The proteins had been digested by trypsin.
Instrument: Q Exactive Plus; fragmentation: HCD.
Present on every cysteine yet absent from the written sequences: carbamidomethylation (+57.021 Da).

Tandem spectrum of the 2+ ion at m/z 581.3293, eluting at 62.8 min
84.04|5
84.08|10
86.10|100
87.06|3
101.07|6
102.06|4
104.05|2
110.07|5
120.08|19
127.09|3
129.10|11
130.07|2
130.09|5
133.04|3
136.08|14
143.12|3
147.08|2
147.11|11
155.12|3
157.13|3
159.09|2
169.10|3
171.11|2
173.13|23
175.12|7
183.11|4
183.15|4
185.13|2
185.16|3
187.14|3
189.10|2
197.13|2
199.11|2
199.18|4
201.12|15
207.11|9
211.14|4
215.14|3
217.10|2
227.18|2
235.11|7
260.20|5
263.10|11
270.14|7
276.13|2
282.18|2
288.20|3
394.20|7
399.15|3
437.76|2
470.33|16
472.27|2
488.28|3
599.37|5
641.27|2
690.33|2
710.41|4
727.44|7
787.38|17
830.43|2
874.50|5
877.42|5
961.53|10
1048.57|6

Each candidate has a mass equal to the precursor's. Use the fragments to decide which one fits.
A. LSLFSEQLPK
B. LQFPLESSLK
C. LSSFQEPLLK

C, namely LSSFQEPLLK.

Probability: 0.99
Explained peaks:
imm. L/I 86.10
a2 173.13
imm. F 120.08
y4 470.33
b2 201.12
y1 147.11
y1-H2O 129.10
imm. K-NH3 84.08
y8 961.53
int(SF-CO) 207.11
y6 727.44
b3-H2O 270.14
int(SF) 235.11
y9 1048.57
imm. Q 101.07
y1-NH3 130.09
y5 599.37
y7 874.50
imm. E-H2O 84.04
y2 260.20
int(LL-CO) 199.18
b2-H2O 183.11
imm. E 102.06
y6-NH3 710.41
int(PL) 211.14
int(PL-CO) 183.15
y8-H2O 2+ 472.27
int(LL) 227.18
int(SF-H2O) 217.10
y7 2+ 437.76